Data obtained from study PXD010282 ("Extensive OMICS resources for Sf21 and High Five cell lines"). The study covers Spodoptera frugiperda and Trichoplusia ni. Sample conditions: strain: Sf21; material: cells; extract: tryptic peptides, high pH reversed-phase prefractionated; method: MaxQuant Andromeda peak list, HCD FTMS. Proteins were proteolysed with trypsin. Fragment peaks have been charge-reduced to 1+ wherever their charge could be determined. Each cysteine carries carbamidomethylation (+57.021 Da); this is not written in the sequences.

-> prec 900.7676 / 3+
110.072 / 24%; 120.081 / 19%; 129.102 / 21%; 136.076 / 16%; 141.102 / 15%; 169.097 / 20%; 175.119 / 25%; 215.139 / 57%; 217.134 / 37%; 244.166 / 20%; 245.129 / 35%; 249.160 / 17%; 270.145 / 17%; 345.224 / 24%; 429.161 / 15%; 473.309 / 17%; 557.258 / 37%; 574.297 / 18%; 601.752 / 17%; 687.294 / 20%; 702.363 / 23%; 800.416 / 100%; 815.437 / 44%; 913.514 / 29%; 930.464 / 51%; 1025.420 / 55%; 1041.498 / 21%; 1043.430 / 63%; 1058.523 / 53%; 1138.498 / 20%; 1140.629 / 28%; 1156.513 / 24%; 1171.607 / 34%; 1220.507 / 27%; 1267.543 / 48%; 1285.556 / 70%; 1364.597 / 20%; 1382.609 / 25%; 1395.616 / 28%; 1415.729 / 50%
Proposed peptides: {"ENTHTHAHDLEPFLQDLQNDVAR": "confident"}
Modified residues: none | Calculated monoisotopic mass: 2699.2688 Da | Error: +4.5 ppm | Explained intensity: 59% | Order taken from the database: E1-D9, L17-Q18, N19-D20, V21-A22
Ion assignments: 1285.556: b11; 1043.430: b9; 1025.420: b9-18; 1058.523: y9; 930.464: y8; 1415.729: y12; 1267.543: b11-18; 815.437: y7; 217.134: PF-28 internal; 245.129: PF internal; 1171.607: y10; 1382.609: b12; 175.119: y1; 345.224: y3; 110.072: immonium H; 1156.513: b10; 1041.498: y9-17; 1364.597: b12-18; 1138.498: b10-18; 120.081: immonium F; 574.297: y5